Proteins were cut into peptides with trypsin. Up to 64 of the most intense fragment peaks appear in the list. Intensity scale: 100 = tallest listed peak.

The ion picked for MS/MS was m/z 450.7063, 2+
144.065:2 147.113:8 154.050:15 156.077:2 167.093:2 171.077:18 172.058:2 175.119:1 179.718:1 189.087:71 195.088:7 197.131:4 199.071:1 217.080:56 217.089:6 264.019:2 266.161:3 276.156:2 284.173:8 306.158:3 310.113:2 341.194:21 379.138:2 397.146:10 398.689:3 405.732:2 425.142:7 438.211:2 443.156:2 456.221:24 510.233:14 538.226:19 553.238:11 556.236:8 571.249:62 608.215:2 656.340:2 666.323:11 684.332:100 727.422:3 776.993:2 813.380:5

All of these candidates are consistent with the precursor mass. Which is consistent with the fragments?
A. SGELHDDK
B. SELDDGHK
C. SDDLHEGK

B
Matched fragment ions of the b and y series: 2 for A, 8 for B and 2 for C.

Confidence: 99%
Identified fragments:
| m/z | ion |
|---|---|
| 147.113 | y1+ +K |
| 284.173 | y2+ +H |
| 341.194 | y3+ +G |
| 456.221 | y4+ +D |
| 571.249 | y5+ +D |
| 684.332 | y6+ +L |
| 813.380 | y7+ +E |
| 217.080 | b2+ +SE |
| 266.161 | y2-H2O+ |
| 438.211 | y4-H2O+ |
| 553.238 | y5-H2O+ |
| 666.323 | y6-H2O+ |
| 199.071 | b2-H2O+ |
| 189.087 | a2+ |
| 167.093 | internal GH-CO |
| 195.088 | internal GH |
| 310.113 | internal DGH |
| 425.142 | internal DDGH |